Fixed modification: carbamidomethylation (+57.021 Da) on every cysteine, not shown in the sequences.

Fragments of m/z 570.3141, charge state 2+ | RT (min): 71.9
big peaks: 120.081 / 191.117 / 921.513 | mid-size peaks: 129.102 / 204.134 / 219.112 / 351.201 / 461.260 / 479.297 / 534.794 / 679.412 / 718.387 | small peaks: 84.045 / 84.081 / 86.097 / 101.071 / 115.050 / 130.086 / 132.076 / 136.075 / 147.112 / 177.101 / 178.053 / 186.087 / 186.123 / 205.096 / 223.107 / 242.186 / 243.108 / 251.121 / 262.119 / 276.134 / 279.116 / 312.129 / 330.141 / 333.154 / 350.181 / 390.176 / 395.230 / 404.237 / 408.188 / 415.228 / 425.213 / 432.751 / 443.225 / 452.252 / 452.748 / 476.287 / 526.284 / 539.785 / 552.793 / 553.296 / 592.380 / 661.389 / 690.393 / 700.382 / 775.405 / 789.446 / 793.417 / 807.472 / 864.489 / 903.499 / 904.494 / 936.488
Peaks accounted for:
84.045: imm. Q-NH3
84.081: imm. K-NH3
86.097: imm. L/I
101.071: imm. Q
115.050: internal-GG
120.081: imm. F
129.102: y1-H2O
130.086: y1-NH3
147.112: y1
177.101: internal-FG-CO
186.087: internal-GQ
186.123: y2-H2O
191.117: a2
204.134: y2
205.096: internal-FG
219.112: b2
242.186: internal-LK
243.108: internal-GGQ
262.119: internal-FGG
276.134: b3
330.141: internal-GGQS
333.154: b4
351.201: y3
390.176: internal-FGGQ
395.230: y7-H2O²⁺
404.237: y7²⁺
432.751: y8²⁺
452.252: y9-H2O²⁺
452.748: y9-NH3²⁺
461.260: y9²⁺
476.287: internal-SLKF
479.297: y4
526.284: y10-NH3²⁺
534.794: y10²⁺
592.380: y5
679.412: y6
807.472: y7
864.489: y8
903.499: y9-H2O
904.494: y9-NH3
921.513: y9
936.488: b9
Best match: AFGGQSLKFGK - confident
PTMs: none | Chemical formula: C53H82N14O14 | Monoisotopic mass: 1138.6135 Da | Explained intensity: 88% | Precursor neutral mass: 1138.614 Da

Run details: Species in the dataset: Homo sapiens and Mus musculus. Proteolytic enzyme: trypsin. Data acquired on Q Exactive.